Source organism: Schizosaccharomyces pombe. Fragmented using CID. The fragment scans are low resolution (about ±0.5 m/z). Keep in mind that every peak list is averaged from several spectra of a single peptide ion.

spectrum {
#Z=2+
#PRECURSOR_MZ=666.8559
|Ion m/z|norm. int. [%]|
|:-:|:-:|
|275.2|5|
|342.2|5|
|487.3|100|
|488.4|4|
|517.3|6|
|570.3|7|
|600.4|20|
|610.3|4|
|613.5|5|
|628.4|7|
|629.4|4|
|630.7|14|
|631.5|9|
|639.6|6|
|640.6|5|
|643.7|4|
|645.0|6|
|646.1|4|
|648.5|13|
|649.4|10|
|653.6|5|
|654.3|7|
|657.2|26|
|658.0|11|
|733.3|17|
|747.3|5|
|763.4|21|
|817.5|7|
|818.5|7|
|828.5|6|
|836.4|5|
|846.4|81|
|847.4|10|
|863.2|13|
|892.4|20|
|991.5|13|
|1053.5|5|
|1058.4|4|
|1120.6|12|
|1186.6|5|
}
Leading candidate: VLEVEYLPDQK
ID confidence: 99%
Modifications: none
Molecular formula: C61H97N13O20
Theoretical neutral mass: 1331.6973 Da
Explained intensity: 64%
Protein: Nucleoporin nup186 (nup186, P78847)
Residues: 271-281
Organism: Schizosaccharomyces pombe
Interpreted peaks: 275.2 = y2; 487.3 = y4; 600.4 = y5; 763.4 = y6; 892.4 = y7; 991.5 = y8; 1120.6 = y9; 342.2 = b3; 570.3 = b5; 733.3 = b6; 846.4 = b7; 1058.4 = b9; 1186.6 = b10; 828.5 = b7-H2O; 488.4 = y4 iso1; 847.4 = b7 iso1